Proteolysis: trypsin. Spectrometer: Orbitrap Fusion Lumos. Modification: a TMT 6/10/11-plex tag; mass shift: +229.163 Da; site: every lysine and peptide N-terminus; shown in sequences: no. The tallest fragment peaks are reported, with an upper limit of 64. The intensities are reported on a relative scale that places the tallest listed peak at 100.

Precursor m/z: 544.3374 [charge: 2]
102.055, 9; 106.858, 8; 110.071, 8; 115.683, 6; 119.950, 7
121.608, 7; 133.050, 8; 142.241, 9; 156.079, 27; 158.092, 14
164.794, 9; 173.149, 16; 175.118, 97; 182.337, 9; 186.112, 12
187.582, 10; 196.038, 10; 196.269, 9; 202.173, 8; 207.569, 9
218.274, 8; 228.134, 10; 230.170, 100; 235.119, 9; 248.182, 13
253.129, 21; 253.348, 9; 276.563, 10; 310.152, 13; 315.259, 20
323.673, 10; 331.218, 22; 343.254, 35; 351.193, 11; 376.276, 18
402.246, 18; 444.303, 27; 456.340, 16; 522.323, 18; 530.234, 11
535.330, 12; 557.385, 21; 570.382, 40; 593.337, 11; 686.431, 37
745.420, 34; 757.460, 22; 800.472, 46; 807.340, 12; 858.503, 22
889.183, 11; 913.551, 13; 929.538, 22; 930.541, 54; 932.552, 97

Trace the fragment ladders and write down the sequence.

Given a precursor m/z of 544.3374 and a charge of 2+, the neutral mass equals 1086.660 Da.

Stepping through the y ions from the C-terminus, beginning from water plus a proton (19.018):
y1 175.118: +156.100 = R
y3 402.246: +227.128 = possibly A + R, or L/I + N, or Q + V
y 757.460: +355.214 = unidentified residues
Step from the last y ion to MH+: 330.21 = T with the terminal +229.16

b series, N-terminal end first, starting from the mass of a proton (1.007):
b1 331.218: +330.211 = T with the terminal +229.16
b2 444.303: +113.085 = L/I
b3 557.385: +113.082 = L/I
b4 686.431: +129.046 = E
b5 800.472: +114.041 = N
b6 913.551: +113.079 = L/I
Remaining mass between the last b ion and MH+ - H2O: 156.11 = R

It matches TLLENLR, which is 1086.660 Da by calculation. Caveat: nothing in these steps tells L from I.

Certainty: 90%
Annotation:
ion	m/z
imm E	102.06
y1-NH3	158.09
y1	175.12
whole tag	230.17
b1	331.22
y3	402.25
b2	444.30
precursor-H2O++	535.33
b3	557.39
b4	686.43
y6	757.46
b5	800.47
b6	913.55